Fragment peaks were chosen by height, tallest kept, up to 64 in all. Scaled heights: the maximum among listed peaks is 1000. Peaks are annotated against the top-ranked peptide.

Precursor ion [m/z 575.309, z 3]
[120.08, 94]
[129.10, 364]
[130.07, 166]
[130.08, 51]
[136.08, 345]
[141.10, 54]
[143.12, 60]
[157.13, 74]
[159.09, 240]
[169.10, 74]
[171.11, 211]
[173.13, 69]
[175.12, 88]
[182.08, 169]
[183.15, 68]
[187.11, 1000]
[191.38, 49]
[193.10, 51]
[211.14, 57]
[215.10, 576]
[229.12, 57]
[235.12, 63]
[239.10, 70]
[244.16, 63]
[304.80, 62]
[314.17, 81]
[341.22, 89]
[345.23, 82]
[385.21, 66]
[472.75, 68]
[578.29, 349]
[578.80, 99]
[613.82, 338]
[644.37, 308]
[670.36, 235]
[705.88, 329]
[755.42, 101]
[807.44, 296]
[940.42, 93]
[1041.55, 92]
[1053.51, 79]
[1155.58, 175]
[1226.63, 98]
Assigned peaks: 175.12 y1 +R; 345.23 y3 +LG; 644.37 y6 +AVE; 807.44 y7 +Y; 472.75 y8(2+) +H; 1041.55 y9 +P; 1155.58 y11 +GG; 1226.63 y12 +A; 613.82 y12(2+); 670.36 y13(2+) +L; 705.88 y14(2+) +A; 755.42 y15(2+) +V; 215.10 b2 +DV; 314.17 b3 +V; 385.21 b4 +A; 187.11 a2; 143.12 VA-CO internal; 171.11 VA internal; 229.12 VE internal; 235.12 PH internal; 136.08 imm Y
Top hit: DVVALAGGPHYAVELGR [very high]
PTMs: none
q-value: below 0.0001
Protein: Peroxidase (LOC101247048, A0A3Q7HSD3)
Protein's organism: Solanum lycopersicum
Precursor neutral mass: 1722.905 Da

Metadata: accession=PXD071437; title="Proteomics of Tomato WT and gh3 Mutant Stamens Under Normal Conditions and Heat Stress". The sample was obtained from Solanum lycopersicum. Proteolysis: trypsin. Run on Q Exactive.